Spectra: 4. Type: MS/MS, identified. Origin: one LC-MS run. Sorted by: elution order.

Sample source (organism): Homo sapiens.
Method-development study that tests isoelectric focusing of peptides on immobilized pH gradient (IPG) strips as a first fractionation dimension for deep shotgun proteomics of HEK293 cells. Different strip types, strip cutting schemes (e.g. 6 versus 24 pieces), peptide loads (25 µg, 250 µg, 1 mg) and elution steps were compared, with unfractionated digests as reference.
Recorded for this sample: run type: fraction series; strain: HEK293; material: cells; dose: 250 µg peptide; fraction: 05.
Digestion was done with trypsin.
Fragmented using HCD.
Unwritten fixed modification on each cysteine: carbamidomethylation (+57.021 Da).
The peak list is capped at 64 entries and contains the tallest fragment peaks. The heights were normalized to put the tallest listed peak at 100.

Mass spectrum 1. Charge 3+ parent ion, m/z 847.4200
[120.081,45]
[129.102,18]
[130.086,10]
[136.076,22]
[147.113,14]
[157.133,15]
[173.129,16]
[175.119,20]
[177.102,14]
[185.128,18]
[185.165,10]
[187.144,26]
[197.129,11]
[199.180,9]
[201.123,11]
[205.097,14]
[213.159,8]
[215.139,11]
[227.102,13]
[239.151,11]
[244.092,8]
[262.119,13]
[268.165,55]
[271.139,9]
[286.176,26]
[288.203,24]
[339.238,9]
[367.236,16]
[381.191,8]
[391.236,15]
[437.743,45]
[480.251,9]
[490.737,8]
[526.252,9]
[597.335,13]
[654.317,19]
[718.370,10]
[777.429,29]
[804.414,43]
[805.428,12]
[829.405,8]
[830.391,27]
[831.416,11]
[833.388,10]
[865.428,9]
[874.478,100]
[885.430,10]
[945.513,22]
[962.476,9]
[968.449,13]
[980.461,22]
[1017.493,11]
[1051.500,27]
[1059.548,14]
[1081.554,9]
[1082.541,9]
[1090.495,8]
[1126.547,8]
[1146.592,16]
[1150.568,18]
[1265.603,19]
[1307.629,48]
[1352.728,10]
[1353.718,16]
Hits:
#1 VRPFSMFDAVDQSNAPPSFGTLR picked at isotope +1 [fairly high]
Molecular formula: C113H171N31O34S; Share of listed intensity explained: 49%; Cleavages seen: 13 of 22; Species: Homo sapiens; Observed mass: 2539.238 Da (M+1 peak)
Interpreted peaks:
* 874.478 = y8
* 437.743 = y8(2+)
* 120.081 = b2-NH3(2+)
* 777.429 = y7
* 1051.500 = b9
* 187.144 = internal TL-CO
* 288.203 = y2
* 980.461 = b8
* 945.513 = y9
* 175.119 = y1
* 1265.603 = b11
* 1150.568 = b10
* 1146.592 = y11
* 177.102 = internal FG-CO
* 1059.548 = y10
* 205.097 = internal FG
* 968.449 = y18-NH3(2+)
* 197.129 = internal TL-H2O
* 215.139 = internal TL
* 239.151 = b2-NH3
* 833.388 = b15(2+)
* 718.370 = b6
* 526.252 = b9(2+)
* 865.428 = b7
* 490.737 = b8(2+)
* 244.092 = internal DQ
* 829.405 = y16-NH3(2+)

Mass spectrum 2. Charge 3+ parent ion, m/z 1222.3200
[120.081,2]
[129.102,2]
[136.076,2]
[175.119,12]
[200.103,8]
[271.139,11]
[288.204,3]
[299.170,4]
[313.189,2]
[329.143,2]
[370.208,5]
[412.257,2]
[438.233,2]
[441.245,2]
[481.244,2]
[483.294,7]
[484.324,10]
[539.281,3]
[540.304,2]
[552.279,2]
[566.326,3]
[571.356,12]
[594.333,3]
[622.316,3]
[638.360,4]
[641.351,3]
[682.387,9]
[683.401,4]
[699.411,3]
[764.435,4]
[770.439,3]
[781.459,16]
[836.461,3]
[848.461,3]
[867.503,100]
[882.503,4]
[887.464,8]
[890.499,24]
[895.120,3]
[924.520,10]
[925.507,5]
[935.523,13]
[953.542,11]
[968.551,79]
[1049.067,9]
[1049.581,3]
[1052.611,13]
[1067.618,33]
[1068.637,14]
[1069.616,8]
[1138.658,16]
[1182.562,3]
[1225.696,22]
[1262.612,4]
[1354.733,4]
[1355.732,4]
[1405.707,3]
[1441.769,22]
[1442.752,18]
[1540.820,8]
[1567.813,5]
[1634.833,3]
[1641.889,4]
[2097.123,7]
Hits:
#1 AQAVLQAVTAVQTANTPLSGTTVSESAVTPAQSPVLR picked at isotope +1 [fairly high]
Molecular formula: C157H267N45O55; Share of listed intensity explained: 75%; Cleavages seen: 24 of 36; Species: Homo sapiens; Observed mass: 3663.938 Da (M+1 peak)
Interpreted peaks:
* 867.503 = y8
* 968.551 = y9
* 1067.618 = y10
* 1225.696 = y12
* 1441.769 = y14
* 781.459 = b8
* 1138.658 = y11
* 935.523 = b10-H2O
* 1052.611 = b11
* 175.119 = y1
* 571.356 = y5
* 953.542 = b10
* 271.139 = b3
* 484.324 = y4
* 682.387 = b7
* 1049.067 = y21(2+)
* 1540.820 = y15
* 200.103 = b2
* 2097.123 = y21
* 483.294 = b5
* 370.208 = b4
* 1641.889 = y16
* 1355.732 = y13 M+1
* 764.435 = b8-NH3
* 882.503 = b9
* 299.170 = internal QAV
* 1354.733 = y13
* 699.411 = y6
* 594.333 = b6-NH3
* 288.204 = y2
* 481.244 = internal PAQSP
* 313.189 = internal LQA
* 412.257 = internal QAVL

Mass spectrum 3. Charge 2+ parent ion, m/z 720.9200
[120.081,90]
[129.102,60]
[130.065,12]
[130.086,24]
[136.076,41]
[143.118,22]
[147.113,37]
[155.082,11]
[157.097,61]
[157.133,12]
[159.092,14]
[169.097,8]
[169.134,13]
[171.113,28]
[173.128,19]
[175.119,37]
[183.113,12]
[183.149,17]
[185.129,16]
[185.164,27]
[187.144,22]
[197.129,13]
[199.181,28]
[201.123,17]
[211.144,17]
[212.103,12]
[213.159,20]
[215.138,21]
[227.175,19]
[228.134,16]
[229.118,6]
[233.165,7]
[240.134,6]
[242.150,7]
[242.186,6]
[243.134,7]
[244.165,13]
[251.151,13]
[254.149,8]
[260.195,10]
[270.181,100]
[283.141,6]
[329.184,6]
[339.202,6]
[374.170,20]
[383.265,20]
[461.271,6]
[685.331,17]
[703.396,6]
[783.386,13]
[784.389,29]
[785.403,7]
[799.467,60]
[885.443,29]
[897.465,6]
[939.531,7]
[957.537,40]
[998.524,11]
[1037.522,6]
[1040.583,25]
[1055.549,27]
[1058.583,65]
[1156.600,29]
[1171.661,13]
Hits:
#1 (+43.01)-LLITGTPLQNSLK [high]
Molecular formula: C64H113N17O20; Precursor error: -6.5 ppm; Share of listed intensity explained: 37%; Cleavages seen: 8 of 12; Observed mass: 1439.825 Da
Interpreted peaks:
* 270.181 = b2
* 1058.583 = y10
* 157.097 = b1
* 799.467 = y7
* 129.102 = a1
* 957.537 = y9
* 147.113 = y1
* 130.086 = y1-NH3
* 383.265 = b3
* 1171.661 = y11
* 260.195 = y2
* 939.531 = y9-H2O
* 242.186 = a2
* 461.271 = y4
* 339.202 = internal PLQ

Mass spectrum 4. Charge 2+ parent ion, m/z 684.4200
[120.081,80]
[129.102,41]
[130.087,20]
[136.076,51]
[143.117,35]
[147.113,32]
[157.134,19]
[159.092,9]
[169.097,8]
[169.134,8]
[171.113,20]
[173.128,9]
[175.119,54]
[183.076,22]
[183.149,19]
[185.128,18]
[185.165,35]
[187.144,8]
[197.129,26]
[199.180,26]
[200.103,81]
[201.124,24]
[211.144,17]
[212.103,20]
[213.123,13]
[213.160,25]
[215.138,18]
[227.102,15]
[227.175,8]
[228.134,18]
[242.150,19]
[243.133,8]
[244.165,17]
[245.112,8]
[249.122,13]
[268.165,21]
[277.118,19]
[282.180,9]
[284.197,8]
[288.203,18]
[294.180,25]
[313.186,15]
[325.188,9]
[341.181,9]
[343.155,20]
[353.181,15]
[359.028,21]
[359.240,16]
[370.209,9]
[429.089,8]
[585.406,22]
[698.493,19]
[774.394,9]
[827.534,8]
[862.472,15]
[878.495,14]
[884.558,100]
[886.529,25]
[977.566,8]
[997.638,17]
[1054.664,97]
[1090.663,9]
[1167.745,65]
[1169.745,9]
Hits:
#1 AQLGLGEIILAIR picked at isotope +1 [fairly high]
Molecular formula: C62H111N17O17; Share of listed intensity explained: 40%; Cleavages seen: 10 of 12; Species: Homo sapiens; Observed mass: 1366.825 Da (M+1 peak)
Interpreted peaks:
* 884.558 = y8
* 1054.664 = y10
* 200.103 = b2
* 1167.745 = y11
* 175.119 = y1
* 183.076 = b2-NH3
* 585.406 = y5
* 698.493 = y6
* 288.203 = y2
* 228.134 = internal GLG
* 997.638 = y9
* 359.240 = y3
* 353.181 = b4-NH3
* 313.186 = b3
* 878.495 = b9-NH3
* 370.209 = b4
* 827.534 = y7
* 284.197 = internal LGL